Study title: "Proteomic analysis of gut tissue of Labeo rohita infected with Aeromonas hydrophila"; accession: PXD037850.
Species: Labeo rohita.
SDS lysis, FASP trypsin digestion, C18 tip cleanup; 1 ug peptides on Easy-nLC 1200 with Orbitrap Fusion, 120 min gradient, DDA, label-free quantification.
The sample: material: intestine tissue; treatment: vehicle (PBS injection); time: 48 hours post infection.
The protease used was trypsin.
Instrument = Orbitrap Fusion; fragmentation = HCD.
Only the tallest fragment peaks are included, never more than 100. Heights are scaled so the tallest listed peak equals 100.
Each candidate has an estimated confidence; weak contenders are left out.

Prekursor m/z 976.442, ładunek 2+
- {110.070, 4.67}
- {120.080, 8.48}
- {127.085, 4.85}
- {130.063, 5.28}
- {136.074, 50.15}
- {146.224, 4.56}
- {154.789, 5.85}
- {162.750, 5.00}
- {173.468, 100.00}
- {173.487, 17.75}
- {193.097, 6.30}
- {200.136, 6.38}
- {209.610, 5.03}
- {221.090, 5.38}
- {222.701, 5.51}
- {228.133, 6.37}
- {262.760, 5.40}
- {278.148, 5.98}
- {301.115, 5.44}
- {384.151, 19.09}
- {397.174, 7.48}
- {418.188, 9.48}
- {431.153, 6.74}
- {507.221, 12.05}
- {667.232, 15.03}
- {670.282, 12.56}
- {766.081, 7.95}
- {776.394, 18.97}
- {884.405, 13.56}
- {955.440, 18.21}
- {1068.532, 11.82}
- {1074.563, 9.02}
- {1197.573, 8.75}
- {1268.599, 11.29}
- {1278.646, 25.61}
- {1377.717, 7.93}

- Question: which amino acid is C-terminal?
  Lysine, K.

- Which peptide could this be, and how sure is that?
  #1 YGYANDAEIATLYNDMK: very high

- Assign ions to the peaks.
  [(136.074, "imm. Y"), (193.097, "a2"), (221.090, "b2"), (278.148, "y2"), (384.151, "b3"), (507.221, "y4"), (667.232, "b6-NH3"), (670.282, "y5"), (884.405, "y7"), (955.440, "y8"), (1068.532, "y9"), (1197.573, "y10"), (1268.599, "y11")]

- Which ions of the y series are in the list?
  y2, y4, y5, y7, y8, y9, y10 and y11.

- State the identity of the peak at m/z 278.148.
  For m/z 278.148, the assignment is y2: the last 2 residues (MK), charge 1+.